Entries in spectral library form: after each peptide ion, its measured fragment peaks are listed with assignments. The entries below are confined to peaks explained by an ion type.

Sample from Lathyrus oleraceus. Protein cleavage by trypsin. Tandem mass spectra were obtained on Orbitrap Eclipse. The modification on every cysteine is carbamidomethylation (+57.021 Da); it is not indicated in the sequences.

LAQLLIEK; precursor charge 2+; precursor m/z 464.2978
(84.044 17) [immonium E-H2O]
(84.081 7) [immonium K-NH3]
(86.096 100) [immonium L/I]
(101.071 16) [immonium Q]
(129.102 10) [y1-H2O+]
(130.086 8) [y1-NH3+]
(147.113 15) [y1+]
(157.134 56) [a2+]
(185.129 23) [b2+]
(199.181 8) [LL-CO internal]
(200.103 9) [AQ internal]
(214.155 6) [QL-CO internal]
(215.139 2) [IE-CO internal]
(227.176 9) [LL internal]
(242.150 10) [QL internal]
(243.134 5) [IE internal]
(251.666 2) [y4++]
(258.145 18) [y2-H2O+]
(276.156 24) [y2+]
(313.188 25) [b3+]
(338.208 6) [LIE-H2O internal]
(340.260 3) [LLI internal]
(355.235 17) [QLL internal]
(356.218 3) [LIE internal]
(363.233 21) [y6-H2O++]
(389.241 30) [y3+]
(398.277 3) [a4+]
(426.272 16) [b4+]
(468.319 5) [QLLI internal]
(469.304 2) [LLIE internal]
(502.325 29) [y4+]
(511.362 3) [a5+]
(539.356 6) [b5+]
(615.409 35) [y5+]
(725.456 10) [y6-H2O+]
(726.440 28) [y6-NH3+]
(743.467 38) [y6+]
(797.479 2) [y7-NH3+]
(814.504 45) [y7+]
Confidence: confident, 99%

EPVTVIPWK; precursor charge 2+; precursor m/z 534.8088
(84.044 2) [immonium E-H2O]
(84.081 3) [immonium K-NH3]
(86.096 3) [immonium L/I]
(129.102 3) [y1-H2O+]
(130.086 3) [y1-NH3+]
(147.113 6) [y1+]
(159.092 3) [immonium W]
(169.134 3) [PV-CO internal]
(173.129 13) [VT-CO internal]
(183.113 7) [VT-H2O internal]
(183.149 1) [IP-CO internal]
(197.129 2) [PV internal]
(199.108 5) [a2+]
(201.123 9) [VT internal]
(209.092 19) [b2-H2O+]
(211.145 2) [IP internal]
(227.103 2) [b2+]
(256.145 9) [PW-CO internal]
(284.140 22) [PW internal]
(333.193 13) [y2+]
(409.209 14) [b4-H2O+]
(412.235 4) [y3-H2O+]
(430.246 100) [y3+]
(461.283 1) [y8-H2O++]
(470.288 4) [y8++]
(508.278 6) [b5-H2O+]
(525.320 3) [y4-H2O+]
(543.330 35) [y4+]
(642.398 15) [y5+]
(725.436 1) [y6-H2O+]
(743.446 36) [y6+]
(842.514 14) [y7+]
Confidence: confident, 99%

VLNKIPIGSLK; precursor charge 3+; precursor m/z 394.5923
(86.096 25) [immonium L/I]
(129.102 44) [y1-H2O+]
(130.086 10) [y1-NH3+]
(147.113 16) [y1+]
(183.149 20) [IP-CO internal]
(185.165 33) [a2+]
(211.144 7) [IP internal]
(213.160 9) [b2+]
(228.135 6) [LN internal]
(240.135 5) [IGS-H2O internal]
(243.146 24) [NK internal]
(258.146 3) [IGS internal]
(260.197 10) [y2+]
(268.166 6) [PIG internal]
(307.698 9) [y6++]
(327.203 6) [b3+]
(347.230 7) [y3+]
(355.198 13) [PIGS internal]
(356.230 18) [LNK internal]
(386.241 7) [y4-H2O+]
(404.251 40) [y4+]
(453.282 4) [b9-NH3++]
(455.298 5) [b4+]
(468.282 8) [PIGSL internal]
(469.313 10) [LNKI internal]
(517.336 16) [y5+]
(550.372 6) [b5-H2O+]
(568.382 13) [b5+]
(596.377 8) [y6-H2O+]
(614.388 100) [y6+]
(727.471 21) [y7+]
(855.567 5) [y8+]
Confidence: confident, 99%

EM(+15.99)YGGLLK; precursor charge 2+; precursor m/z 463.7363
(84.044 46) [immonium E-H2O]
(84.080 72) [immonium K-NH3]
(86.096 86) [immonium L/I]
(102.055 21) [a1+]
(129.102 100) [y1-H2O+]
(130.086 40) [y1-NH3+]
(136.075 82) [immonium Y]
(147.113 55) [y1+]
(213.087 11) [b2-CH4SO+]
(228.134 7) [GGL internal]
(242.186 11) [y2-H2O+]
(244.166 6) [y5++]
(259.075 41) [b2-H2O+]
(260.197 26) [y2+]
(278.114 15) [YGG internal]
(341.219 8) [GGLL internal]
(391.197 13) [YGGL internal]
(430.301 12) [y4+]
(479.161 6) [b4-H2O+]
(487.324 50) [y5+]
(536.180 8) [b5-H2O+]
(650.388 72) [y6+]
Confidence: confident, 99%

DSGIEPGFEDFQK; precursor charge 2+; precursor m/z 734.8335
(120.081 8) [immonium F]
(129.102 7) [y1-H2O+]
(130.086 3) [y1-NH3+]
(143.118 11) [GI-CO internal]
(147.113 3) [y1+]
(171.113 3) [GI internal]
(185.056 7) [b2-H2O+]
(242.077 35) [b3-H2O+]
(243.135 3) [IE internal]
(258.145 4) [y2-NH3+]
(260.088 8) [b3+]
(345.177 20) [a4+]
(373.172 10) [b4+]
(422.240 8) [y3+]
(431.193 6) [EPGF internal]
(474.221 5) [a5+]
(484.227 11) [y8++]
(502.212 5) [b5+]
(537.268 10) [y4+]
(546.220 9) [PGFED internal]
(666.310 8) [y5+]
(693.288 4) [PGFEDF internal]
(813.377 4) [y6+]
(870.403 14) [y7+]
(949.440 6) [y8-H2O+]
(967.451 100) [y8+]
(1078.482 18) [y9-H2O+]
(1096.492 17) [y9+]
Confidence: confident, 99%

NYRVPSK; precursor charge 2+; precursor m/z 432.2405
(84.081 100) [immonium K-NH3]
(87.055 24) [a1+]
(129.102 89) [y1-H2O+]
(130.086 80) [y1-NH3+]
(136.075 25) [immonium Y]
(147.113 69) [y1+]
(157.097 8) [PS-CO internal]
(185.092 7) [PS internal]
(216.134 11) [y2-H2O+]
(234.145 26) [y2+]
(250.119 51) [a2+]
(267.145 8) [b4++]
(278.114 8) [b2+]
(313.187 12) [y3-H2O+]
(315.672 11) [b5++]
(331.198 51) [y3+]
(375.219 25) [y6++]
(406.216 8) [a3+]
(417.189 20) [b3-NH3+]
(419.241 6) [YRV internal]
(423.235 17) [prec-H2O++]
(423.728 45) [prec-NH3++]
(430.267 14) [y4+]
(434.215 98) [b3+]
(505.289 45) [a4+]
(516.258 20) [b4-NH3+]
(533.284 96) [b4+]
(568.358 10) [y5-H2O+]
(569.341 9) [y5-NH3+]
(586.367 48) [y5+]
(613.310 12) [b5-NH3+]
(630.336 7) [b5+]
(689.373 52) [a6+]
(699.357 24) [b6-H2O+]
(700.343 11) [b6-NH3+]
(717.369 61) [b6+]
(731.419 8) [y6-H2O+]
(749.430 36) [y6+]
Confidence: confident, 99%